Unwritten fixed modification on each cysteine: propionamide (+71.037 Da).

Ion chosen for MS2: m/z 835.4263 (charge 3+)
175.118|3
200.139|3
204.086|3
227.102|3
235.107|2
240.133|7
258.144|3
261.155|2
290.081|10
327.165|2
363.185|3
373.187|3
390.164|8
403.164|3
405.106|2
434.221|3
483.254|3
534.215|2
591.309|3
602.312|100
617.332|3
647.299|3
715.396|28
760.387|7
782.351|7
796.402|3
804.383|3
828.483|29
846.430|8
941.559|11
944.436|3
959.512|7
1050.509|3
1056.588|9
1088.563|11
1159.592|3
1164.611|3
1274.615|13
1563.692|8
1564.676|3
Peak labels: y3 (363.185), y4 (434.221), y6 (602.312), y7 (715.396), y8 (828.483), y9 (941.559), y10 (1056.588), b2 (200.139), b8 (846.430), b9 (959.512), b10 (1088.563), b11 (1159.592), b12 (1274.615), b14 (1563.692), b14(2+) (782.351), y2-H2O (258.144), int(PAA) (240.133), int(DC) (290.081), int(PAAS) (327.165), int(PYE) (390.164), int(CDI) (403.164), int(DCD) (405.106), int(PYEGS) (534.215), int(PYEGSI) (647.299)
Best match: AKPYEGSILEADCDILIPAASEK - firm
Mods: only the fixed ones
Formula: C110H178N26O38S
Calculated monoisotopic mass: 2503.2516 Da
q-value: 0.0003
Taxon: Homo sapiens
Measured neutral mass: 2503.257 Da
Residues whose order the peaks leave open: A1-K2, P3-I8, P18-A19, S21-K23

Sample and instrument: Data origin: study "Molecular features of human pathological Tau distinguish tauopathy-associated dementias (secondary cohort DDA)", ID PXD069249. This sample is of Homo sapiens origin. The proteins were cleaved with trypsin. The instrument in this experiment was Q Exactive HF; ions were fragmented by HCD.